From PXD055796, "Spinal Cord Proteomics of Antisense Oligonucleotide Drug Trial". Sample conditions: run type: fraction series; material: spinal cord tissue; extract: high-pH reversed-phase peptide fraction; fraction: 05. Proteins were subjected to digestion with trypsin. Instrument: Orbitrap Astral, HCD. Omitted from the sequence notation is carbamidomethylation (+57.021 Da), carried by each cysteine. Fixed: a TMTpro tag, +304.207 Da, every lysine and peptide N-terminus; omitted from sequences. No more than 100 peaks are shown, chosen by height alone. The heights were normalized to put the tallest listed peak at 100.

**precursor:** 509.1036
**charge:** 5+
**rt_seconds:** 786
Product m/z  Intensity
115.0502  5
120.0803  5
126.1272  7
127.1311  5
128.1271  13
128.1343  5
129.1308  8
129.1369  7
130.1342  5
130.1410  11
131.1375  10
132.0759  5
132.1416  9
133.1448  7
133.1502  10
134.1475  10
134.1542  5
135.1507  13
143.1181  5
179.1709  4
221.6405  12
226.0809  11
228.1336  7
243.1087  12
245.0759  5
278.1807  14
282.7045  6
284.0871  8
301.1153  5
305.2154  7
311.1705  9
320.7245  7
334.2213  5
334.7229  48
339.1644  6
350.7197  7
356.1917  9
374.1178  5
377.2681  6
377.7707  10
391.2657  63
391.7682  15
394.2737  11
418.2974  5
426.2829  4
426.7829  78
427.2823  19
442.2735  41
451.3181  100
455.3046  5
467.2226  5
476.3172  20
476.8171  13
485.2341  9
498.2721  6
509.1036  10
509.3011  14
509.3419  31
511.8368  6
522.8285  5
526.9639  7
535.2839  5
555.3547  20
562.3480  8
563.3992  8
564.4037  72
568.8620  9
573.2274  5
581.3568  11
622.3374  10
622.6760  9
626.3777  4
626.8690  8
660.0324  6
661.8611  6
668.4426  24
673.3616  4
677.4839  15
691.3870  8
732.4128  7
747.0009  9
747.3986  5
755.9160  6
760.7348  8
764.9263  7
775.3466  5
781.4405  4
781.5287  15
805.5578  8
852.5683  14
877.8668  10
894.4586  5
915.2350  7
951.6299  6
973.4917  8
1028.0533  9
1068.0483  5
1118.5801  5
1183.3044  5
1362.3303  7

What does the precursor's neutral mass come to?
In daltons, 2540.482, from (m/z − 1.00728) × 5.

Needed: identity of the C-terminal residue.
It is lysine (K).

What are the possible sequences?
HILLAVANDEELNQLLK
ID confidence: high, 99%

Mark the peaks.
y1 = 451.3181 | y2 = 564.4037 | y2++ = 282.7045 | y3 = 677.4839 | y4 = 805.5578 | y7++ = 581.3568 | b1 = 442.2735 | b1++ = 221.6405 | b2 = 555.3547 | b2++ = 278.1807 | b3 = 668.4426 | b3++ = 334.7229 | b4 = 781.5287 | b4++ = 391.2657 | b5 = 852.5683 | b5++ = 426.7829 | b6 = 951.6299 | b6++ = 476.3172 | b7++ = 511.8368 | b8++ = 568.8620 | b9++ = 626.3777 | parent^5 = 509.1036 | int(LN) = 228.1336 | int(NQ) = 243.1087 | int(DE) = 245.0759 | int(AND) = 301.1153 | int(LNQ) = 356.1917 | int(DEE) = 374.1178 | int(ELNQ) = 485.2341 | whole tag = 305.2154 | tag reporter = 126.1272 | tag reporter = 127.1311 | tag reporter = 128.1271 | tag reporter = 128.1343 | tag reporter = 129.1308 | tag reporter = 129.1369 | tag reporter = 130.1342 | tag reporter = 130.1410 | tag reporter = 131.1375 | tag reporter = 132.1416 | tag reporter = 133.1448 | tag reporter = 133.1502 | tag reporter = 134.1475 | tag reporter = 134.1542 | tag reporter = 135.1507 | b4++ isotope = 391.7682 | b5++ isotope = 427.2823 | b6++ isotope = 476.8171 | parent^5 isotope = 509.3011

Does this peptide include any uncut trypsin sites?
No missed sites.

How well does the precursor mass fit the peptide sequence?
The error is -0.3 ppm relative to the theoretical m/z of 509.1037.